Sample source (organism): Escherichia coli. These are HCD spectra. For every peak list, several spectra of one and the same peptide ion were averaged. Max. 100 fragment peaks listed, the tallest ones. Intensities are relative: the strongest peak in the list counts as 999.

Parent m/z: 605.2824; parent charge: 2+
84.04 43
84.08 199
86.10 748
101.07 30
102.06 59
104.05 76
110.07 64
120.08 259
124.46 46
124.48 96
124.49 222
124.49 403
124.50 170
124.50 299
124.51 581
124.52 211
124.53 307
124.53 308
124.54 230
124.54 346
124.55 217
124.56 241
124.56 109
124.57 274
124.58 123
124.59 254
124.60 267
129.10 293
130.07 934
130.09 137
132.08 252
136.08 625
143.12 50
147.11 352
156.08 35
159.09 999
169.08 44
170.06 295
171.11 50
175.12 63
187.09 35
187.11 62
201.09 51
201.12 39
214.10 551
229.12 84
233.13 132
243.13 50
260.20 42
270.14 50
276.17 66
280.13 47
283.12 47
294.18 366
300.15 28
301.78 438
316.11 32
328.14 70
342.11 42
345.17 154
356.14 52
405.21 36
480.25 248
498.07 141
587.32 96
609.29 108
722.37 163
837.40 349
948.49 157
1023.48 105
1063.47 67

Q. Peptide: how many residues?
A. It has 9 residues.

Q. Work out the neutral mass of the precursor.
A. 1208.550 Da; that is (m/z − 1.00728) times 2.

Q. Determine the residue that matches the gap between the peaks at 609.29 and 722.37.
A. The residue mass of leucine or isoleucine (L/I) is 113.08, which matches the gap of 113.08.

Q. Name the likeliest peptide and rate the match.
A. WWDLEGEFK (0.99)

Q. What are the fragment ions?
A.
imm E-H2O: 84.04
imm K-NH3: 84.08
imm L/I: 86.10
imm E: 102.06
imm F: 120.08
y1-H2O: 129.10
y1-NH3: 130.09
y1: 147.11
imm W: 159.09
y2-H2O: 276.17
y2: 294.18
internal-LEG: 300.15
internal-EGE: 316.11
a2: 345.17
y3-H2O: 405.21
y4: 480.25
y5: 609.29
y6: 722.37
y7: 837.40
y8: 1023.48

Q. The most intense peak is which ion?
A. You are looking at imm W at m/z 159.09, which corresponds to the immonium ion of tryptophan.

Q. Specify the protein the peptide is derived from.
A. Ubiquinone biosynthesis O-methyltransferase (ubiG, P17993), residues 27 to 35.